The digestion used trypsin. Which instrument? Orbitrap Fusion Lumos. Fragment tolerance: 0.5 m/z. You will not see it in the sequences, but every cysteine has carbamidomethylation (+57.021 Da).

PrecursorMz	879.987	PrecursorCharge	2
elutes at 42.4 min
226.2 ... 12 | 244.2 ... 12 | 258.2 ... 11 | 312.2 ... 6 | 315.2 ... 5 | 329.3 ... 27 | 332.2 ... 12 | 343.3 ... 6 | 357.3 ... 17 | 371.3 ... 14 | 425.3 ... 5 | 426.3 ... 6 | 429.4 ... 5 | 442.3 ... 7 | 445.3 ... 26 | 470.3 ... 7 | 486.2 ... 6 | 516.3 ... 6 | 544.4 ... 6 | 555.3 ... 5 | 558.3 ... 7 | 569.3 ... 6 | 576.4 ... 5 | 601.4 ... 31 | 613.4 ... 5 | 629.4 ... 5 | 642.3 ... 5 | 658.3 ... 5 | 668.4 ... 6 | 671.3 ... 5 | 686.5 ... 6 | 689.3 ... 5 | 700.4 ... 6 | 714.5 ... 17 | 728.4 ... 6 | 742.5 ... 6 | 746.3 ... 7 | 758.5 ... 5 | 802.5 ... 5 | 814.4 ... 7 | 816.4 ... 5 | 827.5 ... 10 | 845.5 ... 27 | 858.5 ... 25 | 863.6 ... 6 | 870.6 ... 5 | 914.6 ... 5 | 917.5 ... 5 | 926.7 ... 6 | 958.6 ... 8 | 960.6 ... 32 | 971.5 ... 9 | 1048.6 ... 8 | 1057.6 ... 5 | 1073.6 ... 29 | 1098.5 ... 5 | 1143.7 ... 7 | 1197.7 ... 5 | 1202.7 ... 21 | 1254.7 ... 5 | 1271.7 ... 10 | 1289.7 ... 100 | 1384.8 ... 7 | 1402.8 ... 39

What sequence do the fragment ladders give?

Neutral mass 1757.959 Da (precursor m/z 879.987, 2+).

Starting from water plus a proton (19.018), the y series reads from the C-terminus:
y(n) 332.2: +313.2 = a stretch of undetermined residues
y(n) 445.3: +113.1 = L/I
y(n) 544.4: +99.1 = V
y(n) 601.4: +57.0 = G
y(n) 714.5: +113.1 = L/I
y(n) 845.5: +131.0 = M
y(n) 960.6: +115.1 = D
y(n) 1073.6: +113.0 = L/I
y(n) 1202.7: +129.1 = E
y(n) 1289.7: +87.0 = S
y(n) 1402.8: +113.1 = L/I
From the last y ion up to MH+: 356.2 = a stretch of undetermined residues

b series, read from the N-terminus, starting from a proton (1.007):
b(n) 244.2: +243.2 = a gap, perhaps D + K/Q, or E + N, or G + W, or R + S
b(n) 357.3: +113.1 = L/I
b(n) 470.3: +113.0 = L/I
b(n) 686.5: +216.2 = a gap, perhaps D + T, or E + S
b(n) 914.6: +228.1 = a gap, perhaps D + L/I, or E + V, or M + P, or N + N

Combined: [gap 243.2]LLSELDMLGVL[gap 313.2]. These steps give only the mass of each gap. Read L as L or I.

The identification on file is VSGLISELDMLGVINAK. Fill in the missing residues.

243.2 Da is VSG, whose residues add up to 243.122.
313.2 Da is NAK, whose residues add up to 313.175.
Its calculated mass is 1757.960 Da, and the precursor gives 1757.959.

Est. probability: 99%
Ions assigned:
- 226.2: b3-H2O
- 244.2: b3
- 315.2: y3-NH3
- 329.3: a4
- 332.2: y3
- 357.3: b4
- 442.3: a5
- 445.3: y4
- 470.3: b5
- 544.4: y5
- 601.4: y6
- 658.3: a7
- 668.4: b7-H2O
- 686.5: b7
- 714.5: y7
- 758.5: y14 2+
- 827.5: y8-H2O
- 845.5: y8
- 914.6: b9
- 960.6: y9
- 1073.6: y10
- 1197.7: b12-H2O
- 1202.7: y11
- 1271.7: y12-H2O
- 1289.7: y12
- 1384.8: y13-H2O
- 1402.8: y13